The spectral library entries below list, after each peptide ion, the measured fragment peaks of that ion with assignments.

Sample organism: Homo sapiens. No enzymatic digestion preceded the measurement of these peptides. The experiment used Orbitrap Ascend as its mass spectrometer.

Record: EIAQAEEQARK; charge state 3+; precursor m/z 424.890
110.0715 2
112.0510 4
117.0762 2
119.2338 2
126.0559 2
129.0663 8
129.1024 6 y1-H2O
130.0858 3 y1-NH3
144.5375 2
154.3475 2
155.0822 5
166.0503 3
173.0924 4
175.1191 5
183.0769 8
197.1286 39
200.1027 12 internal-AQ
215.1389 19 a2
225.1232 4 b2-H2O
239.5412 2
259.5339 3
260.8801 2
281.0646 2
296.1616 3 b3-H2O
301.9983 3
303.2143 2 y2
307.1729 3 y5-H2O++
313.1884 3 internal-IAQ
313.8341 3
316.1796 4 y5++
333.1645 1
336.4197 3
344.1807 3 y9+++
365.1933 7
369.2150 2
371.6956 6 y6-H2O++
374.2522 7 y3
379.1680 3
380.7021 7 y6++
388.5452 2
404.5301 3
407.1999 4
471.2446 16 y8-H2O++
498.7523 2
502.3098 12 y4
516.2687 3
558.4373 3
631.3526 23 y5
742.3844 4 y6-H2O
760.3951 12 y6
831.4327 100 y7
942.4652 72 y8-NH3
959.4897 14 y8
995.4924 45
996.4741 11
1030.5267 57 y9
Chance of being right: 0.99

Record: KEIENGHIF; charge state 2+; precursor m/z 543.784
110.0715 7 immonium H
120.0810 9 immonium F
129.1024 17
131.0820 5
136.0760 12
159.0770 5
171.0764 4
181.0975 4
185.0923 4
188.0710 7
189.0873 8
197.1293 4
201.1236 15
203.1026 12
215.1392 5
217.0822 9
221.0785 4
221.0927 11
226.1184 4
231.0982 9
233.1646 15
242.1499 14
243.1341 16
251.1509 4
260.1606 8
279.1715 5 y2
296.1243 5
356.1281 8
363.1823 5
382.1911 9
405.2357 4
413.7094 5
428.7403 8
445.2632 16
457.2290 5
513.2772 15
525.7641 4
526.2706 9
534.7734 5 precursor-H2O++
611.2825 5
624.2120 5
624.3014 5
628.3055 80
663.3405 7
713.2865 5
741.4266 5
771.3702 4
780.3984 29 a7
791.3711 9 b7-NH3
808.3958 100 b7
821.3597 4
826.4065 57
828.3896 21
829.4109 11 y7
855.4590 52
866.4383 6
870.4456 7
871.4020 12
921.4789 11 b8
954.4649 8
958.4670 5 y8
1069.5369 20
1077.7196 5
1086.5511 69
Chance of being right: 0.98

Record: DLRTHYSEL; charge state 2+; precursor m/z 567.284
110.0713 6 immonium H
129.1025 2
135.0343 1
136.0758 11 immonium Y
159.1133 2
165.0551 2
182.0812 3
189.0873 2
201.1237 2 a2
217.0823 3
233.1503 2
243.1342 5 y2-H2O
246.1819 1
251.1038 1
269.1142 2
298.1697 3
303.1457 2
312.1681 3 b5++
385.2195 1 b3
423.2144 1
431.2503 2
444.2216 2 y7-H2O++
453.2279 1 y7++
478.7337 1
479.2312 2
501.2336 1
508.2998 2 internal-LRTH
545.2868 2
549.7728 2
554.2790 1
557.8463 1
595.3313 1 a5
623.3260 15 b5
667.3563 1
674.3638 1
704.3124 6
756.3847 2
758.3944 8 a6
759.3851 2
786.3907 18 b6
802.4228 4
819.4425 1
830.4158 17
853.4314 5
855.4178 9 b7-H2O
865.4302 2
873.4207 17 b7
887.4617 5
905.4449 1 y7
939.4789 5
945.4522 2
946.4570 7
952.4632 1
967.4749 4
974.4703 3 a8
984.4535 14 b8-H2O
986.4909 4
1002.4707 29 b8
1018.5283 8 y8
1020.4775 4
1033.4854 9
1115.5472 12
1115.6505 2
1133.5614 100 precursor
Chance of being right: 0.99

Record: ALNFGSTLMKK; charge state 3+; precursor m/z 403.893
120.0808 86 immonium F
129.0183 28
129.1024 30 y1-H2O
130.0653 11
130.0866 10 y1-NH3
136.0621 7
136.0758 30
139.0025 15
147.1129 6 y1
157.0135 7
157.1338 69 a2
175.0867 7
175.1196 5
184.0737 12
184.0971 6
185.1289 8 b2
188.0706 17
196.1448 5
198.1132 7
203.0920 6
205.0980 7
217.0974 10
219.1351 8
228.1349 6
234.1238 54
245.0932 7
260.1434 9
262.1193 11
275.2084 14 y2
301.1107 7
333.1710 6
341.9828 5
345.1371 7
351.1447 11
351.1803 18
357.9773 7
369.1552 30
386.1798 9
387.2039 6
397.2282 5
406.2493 13 y3
410.7513 6
432.2715 6
487.2430 7
488.8128 6
504.7630 9 y9-NH3++
507.2951 6
513.2774 8 y9++
519.3326 10 y4
590.3291 7
620.3808 8 y5
637.2972 5
707.4114 12 y6
764.4335 100 y7
803.4701 50
860.4286 14
891.5263 13
911.5048 55 y8
921.4854 26
930.4399 35
966.5352 26
1032.4873 9
1049.5146 30
1190.6671 31
Chance of being right: 0.99

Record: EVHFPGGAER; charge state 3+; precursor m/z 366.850
110.0714 32 immonium H
111.0444 6
115.0869 4
120.0809 21 immonium F
129.0660 3 internal-GA
129.1024 30
133.0861 9
135.0346 9
136.0760 7
142.7767 3
155.0709 8
175.0966 5
175.1194 30 y1
183.1131 5
188.1031 4 y3++
201.1232 5 a2
204.8887 3
208.8829 4
225.0991 4
226.1185 6
226.1559 12
228.1361 3
234.8990 11
243.1750 11
252.0986 4
257.1402 7
257.1897 4
269.1234 5
275.1029 6
286.1523 7 y2-H2O
287.1348 6 y2-NH3
292.1669 4
293.6530 4 y6++
295.1324 3
304.1617 36 y2
320.1733 6
322.8101 6
338.8060 10
340.8214 4
348.1669 96 b3-H2O
349.0914 4
349.1279 5
349.1417 4
360.1675 4
375.1996 28 y3
382.1522 4
414.2082 4 y4-H2O
417.1865 4
432.2204 79 y4
467.2410 35
485.2512 7 y9++
489.2420 63 y5
495.2359 100 b4-H2O
505.1782 18
507.2351 7
517.2774 12
562.7368 4
564.2948 18
586.2954 11 y6
649.3123 5 b6-H2O
732.5896 10
733.3413 51
870.9716 5
1094.8710 7
Chance of being right: 0.99